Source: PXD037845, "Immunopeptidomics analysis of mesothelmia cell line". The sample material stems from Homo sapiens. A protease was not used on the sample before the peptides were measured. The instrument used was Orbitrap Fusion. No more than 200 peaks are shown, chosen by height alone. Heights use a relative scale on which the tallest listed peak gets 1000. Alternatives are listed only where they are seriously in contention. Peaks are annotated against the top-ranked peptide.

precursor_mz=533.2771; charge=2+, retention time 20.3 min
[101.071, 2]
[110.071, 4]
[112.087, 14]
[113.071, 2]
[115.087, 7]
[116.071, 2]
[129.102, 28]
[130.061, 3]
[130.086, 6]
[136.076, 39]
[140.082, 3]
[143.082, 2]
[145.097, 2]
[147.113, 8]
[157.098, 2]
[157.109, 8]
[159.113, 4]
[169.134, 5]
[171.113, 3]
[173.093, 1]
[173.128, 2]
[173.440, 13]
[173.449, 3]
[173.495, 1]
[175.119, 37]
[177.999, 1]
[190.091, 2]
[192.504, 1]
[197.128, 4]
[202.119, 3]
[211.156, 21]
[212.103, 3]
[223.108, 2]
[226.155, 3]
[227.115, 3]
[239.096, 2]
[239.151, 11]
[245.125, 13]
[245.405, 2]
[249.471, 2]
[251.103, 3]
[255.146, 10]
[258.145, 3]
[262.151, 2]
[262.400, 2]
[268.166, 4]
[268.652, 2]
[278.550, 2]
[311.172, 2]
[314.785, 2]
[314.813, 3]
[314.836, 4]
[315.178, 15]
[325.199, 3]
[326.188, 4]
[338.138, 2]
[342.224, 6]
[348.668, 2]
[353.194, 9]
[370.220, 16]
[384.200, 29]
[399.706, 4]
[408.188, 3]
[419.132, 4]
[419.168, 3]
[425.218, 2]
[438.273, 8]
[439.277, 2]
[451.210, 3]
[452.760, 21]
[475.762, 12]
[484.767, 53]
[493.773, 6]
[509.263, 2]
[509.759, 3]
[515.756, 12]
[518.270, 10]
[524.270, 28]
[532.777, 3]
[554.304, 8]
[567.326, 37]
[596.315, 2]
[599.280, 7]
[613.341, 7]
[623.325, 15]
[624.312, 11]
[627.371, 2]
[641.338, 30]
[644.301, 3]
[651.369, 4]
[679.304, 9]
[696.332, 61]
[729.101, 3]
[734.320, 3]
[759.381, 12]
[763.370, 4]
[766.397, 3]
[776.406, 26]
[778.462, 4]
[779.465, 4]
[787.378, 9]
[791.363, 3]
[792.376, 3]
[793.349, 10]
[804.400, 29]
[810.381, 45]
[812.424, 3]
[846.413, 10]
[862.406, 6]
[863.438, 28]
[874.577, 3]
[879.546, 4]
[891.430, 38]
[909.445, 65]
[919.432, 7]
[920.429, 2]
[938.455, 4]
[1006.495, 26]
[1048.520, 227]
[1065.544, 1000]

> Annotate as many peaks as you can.
175.119 -> y1+, 262.151 -> y2+, 425.218 -> y3+, 599.280 -> y5+, 696.332 -> y6+, 348.668 -> y6++, 810.381 -> y7+, 909.445 -> y8+, 370.220 -> b3+, 554.304 -> b5+, 641.338 -> b6+, 804.400 -> b7+, 891.430 -> b8+, 157.109 -> y1-H2O+, 245.125 -> y2-NH3+, 408.188 -> y3-NH3+, 679.304 -> y6-NH3+, 793.349 -> y7-NH3+, 239.151 -> b2-NH3+, 353.194 -> b3-NH3+, 268.652 -> b5-H2O++, 623.325 -> b6-H2O+, 624.312 -> b6-NH3+, 787.378 -> b7-NH3+, 342.224 -> a3+, 613.341 -> a6+, 776.406 -> a7+, 863.438 -> a8+, 524.270 -> p-H2O++, 1065.544 -> p+, 311.172 -> internal VNP, 338.138 -> internal SSY, 112.087 -> imm(R-NH3), 136.076 -> imm(Y)

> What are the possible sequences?
1. RVNPSSYSR	high

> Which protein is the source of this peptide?
Zinc finger protein 280D (ZNF280D, Q6N043), residues 63 to 71.

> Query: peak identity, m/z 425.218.
At m/z 425.218: y3+, corresponding to the last 3 residues (YSR), charge 1+.

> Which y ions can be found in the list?
y1, y2, y3, y5, y6, y7 and y8.

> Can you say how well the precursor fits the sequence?
The deviation from the calculated m/z of 533.2754 is +3.1 ppm.